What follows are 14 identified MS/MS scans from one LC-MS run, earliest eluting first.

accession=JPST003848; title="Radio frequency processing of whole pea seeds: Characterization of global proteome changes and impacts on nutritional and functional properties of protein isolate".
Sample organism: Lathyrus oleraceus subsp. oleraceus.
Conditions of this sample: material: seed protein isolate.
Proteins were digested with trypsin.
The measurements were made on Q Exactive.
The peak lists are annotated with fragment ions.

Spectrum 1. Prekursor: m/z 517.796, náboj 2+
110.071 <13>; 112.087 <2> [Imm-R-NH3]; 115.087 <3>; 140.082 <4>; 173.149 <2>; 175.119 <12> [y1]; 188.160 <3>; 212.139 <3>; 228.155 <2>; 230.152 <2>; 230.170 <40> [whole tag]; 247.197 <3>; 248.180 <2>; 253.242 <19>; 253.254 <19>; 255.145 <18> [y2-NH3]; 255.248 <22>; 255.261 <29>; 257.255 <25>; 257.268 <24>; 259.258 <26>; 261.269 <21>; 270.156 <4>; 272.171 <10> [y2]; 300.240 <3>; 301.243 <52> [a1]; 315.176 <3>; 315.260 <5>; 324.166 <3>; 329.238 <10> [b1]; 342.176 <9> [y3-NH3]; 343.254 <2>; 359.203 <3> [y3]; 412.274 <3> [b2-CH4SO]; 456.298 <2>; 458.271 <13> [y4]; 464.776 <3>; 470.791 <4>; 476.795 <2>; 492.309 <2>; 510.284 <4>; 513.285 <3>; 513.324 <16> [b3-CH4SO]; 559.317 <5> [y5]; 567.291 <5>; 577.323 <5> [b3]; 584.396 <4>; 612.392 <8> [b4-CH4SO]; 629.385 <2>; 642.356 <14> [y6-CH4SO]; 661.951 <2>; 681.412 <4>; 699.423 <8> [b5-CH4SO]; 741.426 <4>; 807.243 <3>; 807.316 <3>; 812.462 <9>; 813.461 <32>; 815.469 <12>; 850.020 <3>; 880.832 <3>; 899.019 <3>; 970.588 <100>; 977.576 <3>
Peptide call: [+229.1629]-VM[+15.9949]TVSPR (confidence 99%)
Bond coverage: 6 of 6

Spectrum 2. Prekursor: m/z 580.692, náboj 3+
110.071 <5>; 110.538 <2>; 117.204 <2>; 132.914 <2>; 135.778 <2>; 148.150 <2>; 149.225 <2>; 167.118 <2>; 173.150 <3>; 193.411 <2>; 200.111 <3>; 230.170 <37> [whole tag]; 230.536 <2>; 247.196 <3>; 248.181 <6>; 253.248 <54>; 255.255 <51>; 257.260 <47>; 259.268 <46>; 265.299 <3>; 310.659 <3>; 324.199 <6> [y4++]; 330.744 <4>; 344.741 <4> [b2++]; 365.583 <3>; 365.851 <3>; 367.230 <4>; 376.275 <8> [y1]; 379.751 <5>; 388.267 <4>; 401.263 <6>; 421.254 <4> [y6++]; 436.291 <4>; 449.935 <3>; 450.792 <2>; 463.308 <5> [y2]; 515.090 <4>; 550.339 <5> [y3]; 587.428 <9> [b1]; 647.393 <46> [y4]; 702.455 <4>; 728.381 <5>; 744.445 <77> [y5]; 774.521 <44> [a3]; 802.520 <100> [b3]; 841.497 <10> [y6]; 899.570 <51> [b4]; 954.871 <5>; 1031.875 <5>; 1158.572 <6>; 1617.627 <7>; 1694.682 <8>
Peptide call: [+229.1629]-K[+229.1629]TNPPPPSSK[+229.1629] (confidence 99%)
Bond coverage: 9 of 9; Protein: RRM domain-containing protein (KIW84_011376, A0A9D5BER9)

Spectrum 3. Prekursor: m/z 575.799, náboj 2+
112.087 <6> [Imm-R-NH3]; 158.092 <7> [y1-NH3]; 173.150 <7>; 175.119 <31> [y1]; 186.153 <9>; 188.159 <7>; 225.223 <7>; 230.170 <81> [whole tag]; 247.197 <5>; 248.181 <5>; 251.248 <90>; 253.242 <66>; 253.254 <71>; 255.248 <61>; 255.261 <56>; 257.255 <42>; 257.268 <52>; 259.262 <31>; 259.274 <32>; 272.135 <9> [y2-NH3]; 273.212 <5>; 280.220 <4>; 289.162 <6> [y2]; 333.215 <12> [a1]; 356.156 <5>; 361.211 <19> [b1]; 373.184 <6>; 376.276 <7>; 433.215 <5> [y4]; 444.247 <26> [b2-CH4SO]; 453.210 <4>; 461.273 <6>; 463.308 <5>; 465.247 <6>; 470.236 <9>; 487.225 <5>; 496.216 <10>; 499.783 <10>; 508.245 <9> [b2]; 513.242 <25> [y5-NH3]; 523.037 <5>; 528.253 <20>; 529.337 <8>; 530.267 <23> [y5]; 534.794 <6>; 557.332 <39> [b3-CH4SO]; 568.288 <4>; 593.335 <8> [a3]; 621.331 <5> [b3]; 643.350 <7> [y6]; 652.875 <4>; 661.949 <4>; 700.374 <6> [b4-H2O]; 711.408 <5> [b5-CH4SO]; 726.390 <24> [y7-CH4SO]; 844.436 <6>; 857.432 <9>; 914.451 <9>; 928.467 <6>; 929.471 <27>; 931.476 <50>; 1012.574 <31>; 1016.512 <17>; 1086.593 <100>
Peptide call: [+229.1629]-MM[+15.9949]LPGSNR (confidence 90%)
Bond coverage: 6 of 7; Protein: Proteasome subunit alpha type (KIW84_012258, A0A9D5BHA0)

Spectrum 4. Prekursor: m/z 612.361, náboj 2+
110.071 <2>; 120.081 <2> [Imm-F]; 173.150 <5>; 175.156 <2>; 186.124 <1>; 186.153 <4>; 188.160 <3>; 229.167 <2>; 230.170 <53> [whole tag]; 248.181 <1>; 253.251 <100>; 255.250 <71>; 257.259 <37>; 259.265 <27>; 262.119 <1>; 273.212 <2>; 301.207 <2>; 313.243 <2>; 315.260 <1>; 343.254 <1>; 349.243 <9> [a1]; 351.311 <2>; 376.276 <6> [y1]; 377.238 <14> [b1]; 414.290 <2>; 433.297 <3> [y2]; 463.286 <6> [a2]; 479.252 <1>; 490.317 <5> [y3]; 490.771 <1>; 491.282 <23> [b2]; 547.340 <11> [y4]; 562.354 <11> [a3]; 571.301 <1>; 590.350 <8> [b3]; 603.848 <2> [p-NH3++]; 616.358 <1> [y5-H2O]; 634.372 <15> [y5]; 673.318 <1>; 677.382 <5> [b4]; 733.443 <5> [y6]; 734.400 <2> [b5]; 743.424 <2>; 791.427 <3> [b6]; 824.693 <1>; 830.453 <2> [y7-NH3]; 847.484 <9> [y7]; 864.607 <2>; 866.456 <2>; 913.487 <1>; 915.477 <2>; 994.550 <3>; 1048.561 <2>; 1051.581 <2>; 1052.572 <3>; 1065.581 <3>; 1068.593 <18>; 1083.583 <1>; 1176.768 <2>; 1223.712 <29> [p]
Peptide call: [+229.1629]-FNVSGGGK[+229.1629] (confidence 99%)
Bond coverage: 7 of 7; Protein: Obg-like ATPase 1 (KIW84_014590, A0A9D5BN33)

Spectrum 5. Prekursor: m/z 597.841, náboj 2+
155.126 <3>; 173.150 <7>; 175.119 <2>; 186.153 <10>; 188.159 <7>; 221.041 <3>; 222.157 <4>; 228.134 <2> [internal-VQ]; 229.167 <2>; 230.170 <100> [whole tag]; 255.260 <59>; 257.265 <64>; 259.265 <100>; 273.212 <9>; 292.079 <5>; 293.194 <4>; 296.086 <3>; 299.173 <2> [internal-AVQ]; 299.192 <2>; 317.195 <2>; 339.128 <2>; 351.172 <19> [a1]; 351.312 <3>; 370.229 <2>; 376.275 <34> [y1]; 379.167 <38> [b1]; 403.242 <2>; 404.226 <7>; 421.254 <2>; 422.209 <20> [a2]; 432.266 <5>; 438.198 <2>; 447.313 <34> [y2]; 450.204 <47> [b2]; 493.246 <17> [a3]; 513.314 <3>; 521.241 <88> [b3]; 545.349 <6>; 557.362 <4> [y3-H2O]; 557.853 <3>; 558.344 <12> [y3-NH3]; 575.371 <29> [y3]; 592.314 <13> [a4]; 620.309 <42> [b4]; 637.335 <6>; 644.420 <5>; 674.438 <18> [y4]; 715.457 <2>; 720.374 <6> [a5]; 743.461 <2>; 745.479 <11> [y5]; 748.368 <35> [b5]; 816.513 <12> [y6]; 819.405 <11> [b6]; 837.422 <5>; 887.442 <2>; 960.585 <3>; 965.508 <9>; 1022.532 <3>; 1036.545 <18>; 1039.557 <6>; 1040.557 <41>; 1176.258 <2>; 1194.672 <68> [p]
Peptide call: [+229.1629]-C[+45.9877]AAVQAK[+229.1629] (confidence 90%)
Protein: Seed biotin-containing protein SBP65 (KIW84_057599, A0A9D4X1H4)

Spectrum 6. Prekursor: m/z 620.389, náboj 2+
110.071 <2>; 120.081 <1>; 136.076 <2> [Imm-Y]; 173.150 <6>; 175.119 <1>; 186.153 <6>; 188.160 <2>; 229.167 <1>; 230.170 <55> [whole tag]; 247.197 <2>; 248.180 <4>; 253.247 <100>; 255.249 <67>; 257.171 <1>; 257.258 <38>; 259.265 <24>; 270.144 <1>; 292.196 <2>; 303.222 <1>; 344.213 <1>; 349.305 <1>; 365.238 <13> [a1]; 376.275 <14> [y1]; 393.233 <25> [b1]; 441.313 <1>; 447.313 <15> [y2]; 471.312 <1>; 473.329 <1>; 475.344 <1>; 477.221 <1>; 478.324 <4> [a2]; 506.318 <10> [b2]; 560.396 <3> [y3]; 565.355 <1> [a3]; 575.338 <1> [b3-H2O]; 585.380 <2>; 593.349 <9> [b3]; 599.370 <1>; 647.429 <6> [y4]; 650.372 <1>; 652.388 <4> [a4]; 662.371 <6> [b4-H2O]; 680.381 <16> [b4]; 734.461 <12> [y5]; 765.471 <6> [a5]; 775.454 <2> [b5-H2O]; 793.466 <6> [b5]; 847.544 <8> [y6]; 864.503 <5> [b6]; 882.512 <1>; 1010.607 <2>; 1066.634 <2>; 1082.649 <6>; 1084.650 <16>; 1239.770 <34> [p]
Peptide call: [+229.1629]-YLSSIAK[+229.1629] (confidence 99%)
Bond coverage: 6 of 6; Protein: Uncharacterized protein (KIW84_032929, A0A9D4XYV0)

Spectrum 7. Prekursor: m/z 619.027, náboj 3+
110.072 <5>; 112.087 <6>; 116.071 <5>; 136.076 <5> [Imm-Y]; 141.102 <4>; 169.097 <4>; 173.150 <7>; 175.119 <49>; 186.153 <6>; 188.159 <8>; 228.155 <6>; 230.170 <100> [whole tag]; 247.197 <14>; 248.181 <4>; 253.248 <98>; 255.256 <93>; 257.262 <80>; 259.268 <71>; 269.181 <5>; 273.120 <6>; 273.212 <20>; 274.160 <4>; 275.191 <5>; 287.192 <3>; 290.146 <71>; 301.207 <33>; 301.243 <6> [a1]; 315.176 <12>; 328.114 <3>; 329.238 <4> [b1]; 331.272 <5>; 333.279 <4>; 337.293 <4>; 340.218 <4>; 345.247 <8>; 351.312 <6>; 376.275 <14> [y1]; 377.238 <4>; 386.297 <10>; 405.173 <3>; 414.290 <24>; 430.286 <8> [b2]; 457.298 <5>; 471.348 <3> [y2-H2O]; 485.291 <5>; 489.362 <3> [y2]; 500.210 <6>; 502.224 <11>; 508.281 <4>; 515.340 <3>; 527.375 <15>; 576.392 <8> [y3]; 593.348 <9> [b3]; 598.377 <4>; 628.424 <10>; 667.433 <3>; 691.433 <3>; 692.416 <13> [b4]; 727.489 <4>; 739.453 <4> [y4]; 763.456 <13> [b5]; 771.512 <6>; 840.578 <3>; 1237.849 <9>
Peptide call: [+229.1629]-VTYVAPAGQYSLK[+229.1629] (confidence 90%)
Bond coverage: 9 of 12; Protein: V-type proton ATPase catalytic subunit A (KIW84_076861, A0A9D4VYX9)

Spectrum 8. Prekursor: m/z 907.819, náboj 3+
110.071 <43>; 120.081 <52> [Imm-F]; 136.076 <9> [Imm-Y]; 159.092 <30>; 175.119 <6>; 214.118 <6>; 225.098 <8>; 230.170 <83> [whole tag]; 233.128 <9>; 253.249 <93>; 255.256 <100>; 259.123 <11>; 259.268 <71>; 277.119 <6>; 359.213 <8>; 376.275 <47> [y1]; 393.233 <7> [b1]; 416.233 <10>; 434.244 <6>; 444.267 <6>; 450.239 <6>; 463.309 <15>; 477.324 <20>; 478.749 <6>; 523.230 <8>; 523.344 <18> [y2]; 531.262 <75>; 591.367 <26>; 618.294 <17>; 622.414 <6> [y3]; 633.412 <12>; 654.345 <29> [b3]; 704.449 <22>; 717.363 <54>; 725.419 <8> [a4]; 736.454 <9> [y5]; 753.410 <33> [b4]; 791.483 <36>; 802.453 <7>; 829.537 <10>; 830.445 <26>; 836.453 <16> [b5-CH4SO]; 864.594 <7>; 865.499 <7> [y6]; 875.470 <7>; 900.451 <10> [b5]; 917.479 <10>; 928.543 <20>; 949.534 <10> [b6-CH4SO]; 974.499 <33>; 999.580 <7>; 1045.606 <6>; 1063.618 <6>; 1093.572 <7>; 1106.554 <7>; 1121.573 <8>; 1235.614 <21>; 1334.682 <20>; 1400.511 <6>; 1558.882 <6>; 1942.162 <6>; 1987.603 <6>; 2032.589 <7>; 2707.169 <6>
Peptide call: [+229.1629]-YFNVM[+15.9949]ILGPTQSPYEGGVFK[+229.1629] (confidence 90%)
Bond coverage: 9 of 19; Protein: E2 ubiquitin-conjugating enzyme (KIW84_056699, A0A9D4X176)

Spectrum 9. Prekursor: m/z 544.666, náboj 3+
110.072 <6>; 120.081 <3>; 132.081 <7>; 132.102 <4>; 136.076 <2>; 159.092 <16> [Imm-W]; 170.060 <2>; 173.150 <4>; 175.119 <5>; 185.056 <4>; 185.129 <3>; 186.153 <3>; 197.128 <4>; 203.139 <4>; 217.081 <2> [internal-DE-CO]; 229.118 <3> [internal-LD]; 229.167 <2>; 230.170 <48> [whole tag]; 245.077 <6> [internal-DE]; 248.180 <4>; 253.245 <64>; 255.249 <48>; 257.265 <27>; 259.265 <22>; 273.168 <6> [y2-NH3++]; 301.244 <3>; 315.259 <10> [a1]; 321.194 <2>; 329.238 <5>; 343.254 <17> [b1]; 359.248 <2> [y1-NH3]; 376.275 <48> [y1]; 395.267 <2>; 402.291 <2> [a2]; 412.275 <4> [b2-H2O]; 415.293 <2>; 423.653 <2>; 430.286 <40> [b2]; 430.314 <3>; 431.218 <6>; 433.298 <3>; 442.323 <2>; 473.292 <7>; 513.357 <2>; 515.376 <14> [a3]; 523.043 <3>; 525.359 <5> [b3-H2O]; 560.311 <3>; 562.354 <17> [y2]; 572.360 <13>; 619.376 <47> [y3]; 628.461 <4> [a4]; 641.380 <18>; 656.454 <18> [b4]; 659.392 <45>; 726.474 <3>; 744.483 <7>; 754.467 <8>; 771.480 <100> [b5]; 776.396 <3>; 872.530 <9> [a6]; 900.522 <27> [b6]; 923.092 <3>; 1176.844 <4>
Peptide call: [+229.1629]-LSLLDEIGWK[+229.1629] (confidence 99%)
Bond coverage: 8 of 9; Protein: tripeptidyl-peptidase II (KIW84_012936, A0A9D5BIU3)

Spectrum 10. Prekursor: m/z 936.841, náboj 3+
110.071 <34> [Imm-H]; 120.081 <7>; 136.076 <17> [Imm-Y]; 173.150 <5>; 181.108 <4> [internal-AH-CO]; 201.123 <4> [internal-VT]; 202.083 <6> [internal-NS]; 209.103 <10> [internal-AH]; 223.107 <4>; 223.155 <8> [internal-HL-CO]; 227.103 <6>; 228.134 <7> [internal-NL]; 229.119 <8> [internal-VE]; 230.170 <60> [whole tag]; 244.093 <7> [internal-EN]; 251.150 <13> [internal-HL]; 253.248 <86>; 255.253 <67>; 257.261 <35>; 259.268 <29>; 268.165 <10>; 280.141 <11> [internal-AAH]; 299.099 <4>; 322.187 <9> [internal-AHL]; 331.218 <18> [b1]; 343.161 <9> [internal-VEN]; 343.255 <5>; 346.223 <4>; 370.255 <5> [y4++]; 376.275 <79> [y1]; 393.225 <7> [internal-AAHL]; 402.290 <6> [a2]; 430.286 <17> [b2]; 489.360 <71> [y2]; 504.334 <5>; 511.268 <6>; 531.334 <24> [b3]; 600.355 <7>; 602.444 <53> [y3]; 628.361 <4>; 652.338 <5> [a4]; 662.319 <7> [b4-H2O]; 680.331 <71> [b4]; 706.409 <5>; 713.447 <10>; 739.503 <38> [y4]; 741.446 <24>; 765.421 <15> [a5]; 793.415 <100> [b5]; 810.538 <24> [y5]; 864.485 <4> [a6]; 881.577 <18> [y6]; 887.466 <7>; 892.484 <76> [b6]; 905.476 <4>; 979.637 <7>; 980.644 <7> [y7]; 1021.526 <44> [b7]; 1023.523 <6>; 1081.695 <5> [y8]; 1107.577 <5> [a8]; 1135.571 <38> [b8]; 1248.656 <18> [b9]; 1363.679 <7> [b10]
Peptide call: [+229.1629]-TVTC[+45.9877]LVENLDNSYTVAAHLIK[+229.1629] (confidence 90%)

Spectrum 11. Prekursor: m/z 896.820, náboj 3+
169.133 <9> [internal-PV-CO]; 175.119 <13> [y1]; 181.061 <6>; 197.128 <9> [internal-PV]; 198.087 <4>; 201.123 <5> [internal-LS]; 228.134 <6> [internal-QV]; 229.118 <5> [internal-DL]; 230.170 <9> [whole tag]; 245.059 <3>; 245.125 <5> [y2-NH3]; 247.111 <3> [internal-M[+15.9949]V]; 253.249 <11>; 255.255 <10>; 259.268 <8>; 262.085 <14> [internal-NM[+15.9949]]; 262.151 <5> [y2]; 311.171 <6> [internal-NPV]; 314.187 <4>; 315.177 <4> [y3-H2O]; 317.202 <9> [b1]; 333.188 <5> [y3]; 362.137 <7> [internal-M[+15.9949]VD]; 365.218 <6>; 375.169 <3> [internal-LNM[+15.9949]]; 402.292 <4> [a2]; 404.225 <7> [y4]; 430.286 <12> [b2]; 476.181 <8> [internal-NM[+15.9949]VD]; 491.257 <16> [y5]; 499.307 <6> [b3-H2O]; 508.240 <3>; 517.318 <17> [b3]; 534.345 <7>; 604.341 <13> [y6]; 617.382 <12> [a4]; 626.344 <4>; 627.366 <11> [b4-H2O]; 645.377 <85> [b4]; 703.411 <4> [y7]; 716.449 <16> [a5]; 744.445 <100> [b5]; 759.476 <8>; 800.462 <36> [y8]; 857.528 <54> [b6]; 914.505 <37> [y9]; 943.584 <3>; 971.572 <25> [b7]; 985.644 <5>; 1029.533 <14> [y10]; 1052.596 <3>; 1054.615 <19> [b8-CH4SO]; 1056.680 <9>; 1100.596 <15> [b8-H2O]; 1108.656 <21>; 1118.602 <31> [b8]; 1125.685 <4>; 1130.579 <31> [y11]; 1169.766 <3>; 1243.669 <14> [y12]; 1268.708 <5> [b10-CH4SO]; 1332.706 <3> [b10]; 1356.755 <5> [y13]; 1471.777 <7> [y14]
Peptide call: [+229.1629]-SLSQVLNM[+15.9949]VDLLTDNPVLSAASR (confidence 99%)
Bond coverage: 22 of 22

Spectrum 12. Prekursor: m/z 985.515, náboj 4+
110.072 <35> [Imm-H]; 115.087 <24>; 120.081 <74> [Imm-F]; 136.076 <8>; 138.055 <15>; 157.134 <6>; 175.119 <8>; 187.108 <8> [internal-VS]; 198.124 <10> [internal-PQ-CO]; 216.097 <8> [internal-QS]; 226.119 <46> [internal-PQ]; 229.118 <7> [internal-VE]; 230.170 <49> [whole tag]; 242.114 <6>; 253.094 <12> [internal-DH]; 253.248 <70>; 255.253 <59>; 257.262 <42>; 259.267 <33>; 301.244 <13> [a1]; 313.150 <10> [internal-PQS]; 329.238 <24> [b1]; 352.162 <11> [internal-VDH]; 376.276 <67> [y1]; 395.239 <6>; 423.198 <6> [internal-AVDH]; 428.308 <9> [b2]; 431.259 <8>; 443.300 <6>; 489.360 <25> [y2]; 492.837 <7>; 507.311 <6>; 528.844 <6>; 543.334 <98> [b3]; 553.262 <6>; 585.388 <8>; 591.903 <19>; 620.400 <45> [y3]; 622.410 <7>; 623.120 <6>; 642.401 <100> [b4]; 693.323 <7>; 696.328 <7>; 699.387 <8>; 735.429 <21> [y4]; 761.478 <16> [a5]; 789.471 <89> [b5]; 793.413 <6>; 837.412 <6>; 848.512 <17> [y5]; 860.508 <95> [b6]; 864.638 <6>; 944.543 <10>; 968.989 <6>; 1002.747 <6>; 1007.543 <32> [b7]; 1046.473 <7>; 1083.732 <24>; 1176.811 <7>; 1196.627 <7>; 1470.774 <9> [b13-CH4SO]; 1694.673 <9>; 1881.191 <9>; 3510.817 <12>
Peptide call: [+229.1629]-VVDVFAM[+15.9949]PQSGTGVSVEAVDHVFQTNMLDMLK[+229.1629] (confidence 90%)
Bond coverage: 12 of 31

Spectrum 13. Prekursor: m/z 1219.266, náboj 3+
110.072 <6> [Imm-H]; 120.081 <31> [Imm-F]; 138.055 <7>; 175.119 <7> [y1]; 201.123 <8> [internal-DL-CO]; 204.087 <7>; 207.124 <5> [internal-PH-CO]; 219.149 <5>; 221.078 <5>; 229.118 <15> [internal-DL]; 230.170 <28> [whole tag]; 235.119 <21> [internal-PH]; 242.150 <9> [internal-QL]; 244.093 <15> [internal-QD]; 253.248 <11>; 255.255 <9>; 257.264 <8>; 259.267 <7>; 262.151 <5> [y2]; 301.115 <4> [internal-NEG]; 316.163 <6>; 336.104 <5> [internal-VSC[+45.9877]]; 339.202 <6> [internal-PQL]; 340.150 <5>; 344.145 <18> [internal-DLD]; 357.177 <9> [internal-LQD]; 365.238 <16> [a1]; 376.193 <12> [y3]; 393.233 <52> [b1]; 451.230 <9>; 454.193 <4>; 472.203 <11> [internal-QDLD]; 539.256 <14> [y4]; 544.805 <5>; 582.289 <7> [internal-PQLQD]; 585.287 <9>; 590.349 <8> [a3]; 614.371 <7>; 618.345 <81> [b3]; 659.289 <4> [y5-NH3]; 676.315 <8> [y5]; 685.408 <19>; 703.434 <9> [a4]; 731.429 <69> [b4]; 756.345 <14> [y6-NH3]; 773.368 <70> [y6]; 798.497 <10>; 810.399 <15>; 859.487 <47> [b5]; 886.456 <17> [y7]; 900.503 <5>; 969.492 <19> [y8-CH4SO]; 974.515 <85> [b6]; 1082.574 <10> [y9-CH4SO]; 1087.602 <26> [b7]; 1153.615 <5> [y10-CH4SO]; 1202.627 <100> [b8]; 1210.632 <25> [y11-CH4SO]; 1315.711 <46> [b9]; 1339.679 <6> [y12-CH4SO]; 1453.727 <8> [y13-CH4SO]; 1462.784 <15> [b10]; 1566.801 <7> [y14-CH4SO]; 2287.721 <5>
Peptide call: [+229.1629]-YPQLQDLDLFVSC[+45.9877]VEINEGALM[+15.9949]LPHYNSR (confidence 90%)

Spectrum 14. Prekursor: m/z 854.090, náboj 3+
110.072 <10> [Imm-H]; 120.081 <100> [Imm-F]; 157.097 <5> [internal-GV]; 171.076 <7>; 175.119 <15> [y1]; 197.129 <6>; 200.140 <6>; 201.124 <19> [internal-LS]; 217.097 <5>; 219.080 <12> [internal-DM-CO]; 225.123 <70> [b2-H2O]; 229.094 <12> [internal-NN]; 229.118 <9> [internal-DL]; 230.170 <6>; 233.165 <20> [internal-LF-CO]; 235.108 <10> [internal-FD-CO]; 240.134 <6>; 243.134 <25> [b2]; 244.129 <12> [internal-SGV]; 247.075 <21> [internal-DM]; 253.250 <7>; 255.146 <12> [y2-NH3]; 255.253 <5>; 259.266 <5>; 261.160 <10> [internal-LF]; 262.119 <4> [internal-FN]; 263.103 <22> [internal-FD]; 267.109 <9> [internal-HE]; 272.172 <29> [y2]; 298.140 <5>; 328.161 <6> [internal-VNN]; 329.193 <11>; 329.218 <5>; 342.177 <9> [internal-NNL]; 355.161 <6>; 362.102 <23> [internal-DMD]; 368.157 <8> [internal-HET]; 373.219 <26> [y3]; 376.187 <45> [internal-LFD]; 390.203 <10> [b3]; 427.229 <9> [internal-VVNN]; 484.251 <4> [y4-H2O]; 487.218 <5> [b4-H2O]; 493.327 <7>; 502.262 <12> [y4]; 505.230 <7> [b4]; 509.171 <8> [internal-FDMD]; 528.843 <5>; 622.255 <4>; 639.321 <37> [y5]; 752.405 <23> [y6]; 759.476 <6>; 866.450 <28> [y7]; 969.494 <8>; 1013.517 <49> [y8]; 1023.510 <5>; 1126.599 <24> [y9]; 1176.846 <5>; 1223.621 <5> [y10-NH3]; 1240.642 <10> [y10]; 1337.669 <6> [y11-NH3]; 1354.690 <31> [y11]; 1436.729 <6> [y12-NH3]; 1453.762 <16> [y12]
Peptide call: [+42.0106]-SLFDMDLSGVVNNLFNLHETPR (confidence 99%)
Bond coverage: 15 of 21; Protein: SHSP domain-containing protein (KIW84_045663, A0A9D4XL88)